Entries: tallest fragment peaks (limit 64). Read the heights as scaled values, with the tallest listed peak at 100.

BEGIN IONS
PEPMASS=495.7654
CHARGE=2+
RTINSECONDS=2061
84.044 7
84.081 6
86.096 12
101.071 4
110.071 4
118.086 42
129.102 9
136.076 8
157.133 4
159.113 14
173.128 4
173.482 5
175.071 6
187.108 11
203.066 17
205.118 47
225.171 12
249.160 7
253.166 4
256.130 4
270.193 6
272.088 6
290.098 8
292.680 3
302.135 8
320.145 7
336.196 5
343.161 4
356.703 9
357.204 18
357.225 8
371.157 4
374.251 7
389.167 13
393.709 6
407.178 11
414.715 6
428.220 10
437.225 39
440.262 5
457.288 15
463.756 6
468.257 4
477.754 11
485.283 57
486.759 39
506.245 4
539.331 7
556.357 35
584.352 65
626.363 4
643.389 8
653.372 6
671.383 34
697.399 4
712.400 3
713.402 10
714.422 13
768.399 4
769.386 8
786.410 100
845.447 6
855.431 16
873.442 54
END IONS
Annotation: b7 at 786.410; b5 at 584.352; b4 at 485.283; b8 at 873.442; y2 at 205.118; y1 at 118.086; parent-H2O++ at 486.759; b8++ at 437.225; a5 at 556.357; b6 at 671.383; int. SD at 203.066; b8-H2O at 855.431; a4 at 457.288; y4-H2O at 389.167; imm. L/I at 86.096; y2-H2O at 187.108; y4 at 407.178; b8-H2O++ at 428.220; a6 at 643.389; y3-H2O at 302.135; b3 at 357.225; int. SDS at 290.098; b7-NH3 at 769.386; imm. Q-NH3 at 84.044; y3 at 320.145; a8 at 845.447; int. SD-CO at 175.071; int. SDS-H2O at 272.088; b6-H2O at 653.372; b7++ at 393.709; b2 at 270.193; b6++ at 336.196; imm. Q at 101.071; b2-NH3 at 253.166; b7-H2O at 768.399; y5 at 506.245; b4-NH3 at 468.257; b5++ at 292.680
ID: RLSQVSDSV
Assignment confidence: secure
PTMs: none | Backbone bonds with an ion: 7 of 8 | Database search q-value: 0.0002 | Source protein: Pre-mRNA-processing factor 6 (PRPF6, O94906) | Location: 254-262 | Taxon: Homo sapiens | Precursor neutral mass: 989.516 Da

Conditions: Taxon: Homo sapiens. The sample: run type: fraction series; strain: SK-N-MC expressing HLA-A*02:01; material: cells; health: Ewing sarcoma; treatment: interferon gamma; dose: 100 IU/mL; time: 24 h; extract: HLA class I peptides (bb7.2 immunoprecipitation); fraction: 1. Measurement was carried out with no protease digestion. Which instrument and fragmentation? Orbitrap Fusion and HCD.